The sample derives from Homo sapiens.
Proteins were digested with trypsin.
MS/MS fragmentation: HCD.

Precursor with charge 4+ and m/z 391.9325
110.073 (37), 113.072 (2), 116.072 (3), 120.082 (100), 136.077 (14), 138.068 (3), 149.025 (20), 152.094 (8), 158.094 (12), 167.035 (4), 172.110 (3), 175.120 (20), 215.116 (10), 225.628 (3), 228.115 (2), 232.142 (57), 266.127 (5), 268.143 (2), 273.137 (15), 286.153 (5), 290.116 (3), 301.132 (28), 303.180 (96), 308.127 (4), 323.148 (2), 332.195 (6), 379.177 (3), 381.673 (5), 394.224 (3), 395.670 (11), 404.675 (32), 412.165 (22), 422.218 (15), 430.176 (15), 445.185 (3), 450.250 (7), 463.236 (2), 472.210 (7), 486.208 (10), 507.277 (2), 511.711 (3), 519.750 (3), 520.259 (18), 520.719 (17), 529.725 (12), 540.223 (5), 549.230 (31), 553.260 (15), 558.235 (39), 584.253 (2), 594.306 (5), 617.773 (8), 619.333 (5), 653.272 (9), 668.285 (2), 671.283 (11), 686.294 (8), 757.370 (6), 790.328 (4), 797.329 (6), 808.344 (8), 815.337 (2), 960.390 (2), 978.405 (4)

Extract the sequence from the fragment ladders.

Precursor m/z 391.9325, charge 4+, neutral mass 1563.701 Da.

In the y series, reading runs from the C-terminus and begins at water plus a proton (19.018):
y1 175.120: +156.102 = R
y2 232.142: +57.022 = G
y3 303.180: +71.038 = A
y4 450.250: +147.070 = F
y5 507.277: +57.027 = G
y6 594.306: +87.029 = S
y7 757.370: +163.064 = Y
From the final y ion to the whole peptide (MH+): 807.34 = residues not identified by this step

b ions in order from the N-terminus, measured from a proton (1.007):
b2 301.132: +300.125 = a gap (could be H + Y, or N + W, in either order)
b3 430.176: +129.044 = E
b5 584.253: +154.077 = a gap (could be G + P, in either order)
b6 671.283: +87.030 = S
b7 808.344: +137.061 = H

From these steps alone: [300.125]E[154.077]SHYSGFAGR.

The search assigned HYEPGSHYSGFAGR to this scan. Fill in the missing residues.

Gap 300.125 -> HY (300.122)
Gap 154.077 -> PG (154.074)
The peptide's calculated mass is 1563.685 Da.

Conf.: 99%
Interpreted peaks: immonium H = 110.073 | immonium F = 120.082 | immonium Y = 136.077 | y3++ = 152.094 | y1-NH3 = 158.094 | y1 = 175.120 | y2-NH3 = 215.116 | y4++ = 225.628 | y2 = 232.142 | a2 = 273.137 | y3-NH3 = 286.153 | int YSG-H2O = 290.116 | b2 = 301.132 | y3 = 303.180 | int YSG = 308.127 | int PGSH = 379.177 | b7-H2O++ = 395.670 | b7++ = 404.675 | b3-H2O = 412.165 | b3 = 430.176 | int GSHY = 445.185 | y4 = 450.250 | b8++ = 486.208 | y5 = 507.277 | y10++ = 519.750 | b9-H2O++ = 520.719 | b9++ = 529.725 | b10-H2O++ = 549.230 | b10++ = 558.235 | b5 = 584.253 | y6 = 594.306 | b6-H2O = 653.272 | b6 = 671.283 | y7 = 757.370 | b7-H2O = 790.328 | b7 = 808.344